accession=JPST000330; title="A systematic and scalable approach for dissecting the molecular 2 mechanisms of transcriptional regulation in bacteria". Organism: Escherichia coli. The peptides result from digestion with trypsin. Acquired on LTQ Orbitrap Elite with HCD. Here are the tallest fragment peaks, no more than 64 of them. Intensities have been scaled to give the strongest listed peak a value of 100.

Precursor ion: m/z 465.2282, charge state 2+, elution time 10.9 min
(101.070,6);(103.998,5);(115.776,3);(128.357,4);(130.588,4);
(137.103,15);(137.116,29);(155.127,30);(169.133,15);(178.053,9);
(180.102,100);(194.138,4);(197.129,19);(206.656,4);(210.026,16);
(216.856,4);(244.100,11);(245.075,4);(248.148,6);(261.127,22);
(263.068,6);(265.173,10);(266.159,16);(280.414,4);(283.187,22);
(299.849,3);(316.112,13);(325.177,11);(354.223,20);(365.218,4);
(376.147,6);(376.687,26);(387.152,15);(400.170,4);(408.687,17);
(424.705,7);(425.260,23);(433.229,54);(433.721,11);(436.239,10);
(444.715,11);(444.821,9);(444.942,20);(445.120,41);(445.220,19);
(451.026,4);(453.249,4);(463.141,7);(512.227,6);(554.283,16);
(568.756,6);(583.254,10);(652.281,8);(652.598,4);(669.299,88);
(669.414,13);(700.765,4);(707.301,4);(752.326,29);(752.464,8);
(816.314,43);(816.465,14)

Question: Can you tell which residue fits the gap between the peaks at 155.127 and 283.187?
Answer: The difference is 128.060, which corresponds to glutamine (Q), residue mass 128.059.

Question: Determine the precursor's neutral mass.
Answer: Multiplying (m/z − 1.00728) by 2 gives a neutral mass of 928.442 Da.

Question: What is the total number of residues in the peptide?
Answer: Residues: 8.

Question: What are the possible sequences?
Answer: LM[+15.9949]DEAAQK[+8.0142]
ID confidence: very high, 99%

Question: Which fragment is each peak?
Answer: y1 at 155.127 | y2 at 283.187 | y3 at 354.223 | y4 at 425.260 | y7++ at 408.687 | b2 at 261.127 | y1-H2O at 137.116 | y2-H2O at 265.173 | y2-NH3 at 266.159 | y7-CH4SO++ at 376.687 | y7-NH3++ at 400.170 | b2-CH4SO at 197.129 | b5-CH4SO at 512.227 | precursor-CH4SO++ at 433.229 | imm. Q at 101.070

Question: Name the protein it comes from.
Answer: Intermembrane phospholipid transport system binding protein MlaC (mlaC, P0ADV7), residues 30 to 37.

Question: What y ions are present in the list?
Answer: y1, y2, y3, y4 and y7.

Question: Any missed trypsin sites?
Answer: Missed sites: 0.